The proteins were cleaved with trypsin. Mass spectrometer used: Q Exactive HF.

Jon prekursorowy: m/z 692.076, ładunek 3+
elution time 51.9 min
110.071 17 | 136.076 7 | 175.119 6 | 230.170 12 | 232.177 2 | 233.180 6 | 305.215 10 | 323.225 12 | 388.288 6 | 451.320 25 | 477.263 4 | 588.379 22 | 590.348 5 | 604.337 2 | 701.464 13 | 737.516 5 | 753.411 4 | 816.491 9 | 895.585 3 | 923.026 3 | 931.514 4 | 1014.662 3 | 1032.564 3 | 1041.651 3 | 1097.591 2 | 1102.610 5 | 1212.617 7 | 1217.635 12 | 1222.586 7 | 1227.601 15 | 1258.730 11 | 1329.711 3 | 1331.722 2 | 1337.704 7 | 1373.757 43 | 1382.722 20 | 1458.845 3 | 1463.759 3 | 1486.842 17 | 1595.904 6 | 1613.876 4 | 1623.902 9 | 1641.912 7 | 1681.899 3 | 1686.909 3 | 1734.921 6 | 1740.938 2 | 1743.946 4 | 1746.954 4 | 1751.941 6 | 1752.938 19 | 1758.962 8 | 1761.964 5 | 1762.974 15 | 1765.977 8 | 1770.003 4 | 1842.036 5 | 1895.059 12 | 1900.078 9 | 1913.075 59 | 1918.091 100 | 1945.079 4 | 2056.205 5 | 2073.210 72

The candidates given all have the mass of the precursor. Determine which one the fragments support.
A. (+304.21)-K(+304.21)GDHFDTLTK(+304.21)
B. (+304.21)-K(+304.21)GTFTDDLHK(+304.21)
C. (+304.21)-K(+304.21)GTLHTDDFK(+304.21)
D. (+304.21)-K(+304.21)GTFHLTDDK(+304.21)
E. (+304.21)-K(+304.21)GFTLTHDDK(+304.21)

Answer B: (+304.21)-K(+304.21)GTFTDDLHK(+304.21).

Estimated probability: 99%
Peak labels:
- b7, 1373.757
- y1, 451.320
- y2, 588.379
- imm(H), 110.071
- b8, 1486.842
- y3, 701.464
- b6, 1258.730
- whole tag, 305.215
- y4, 816.491
- b9, 1623.902
- y9, 1337.704
- a9, 1595.904
- b1, 737.516
- y5, 931.514
- y6, 1032.564
- a8, 1458.845
- b3, 895.585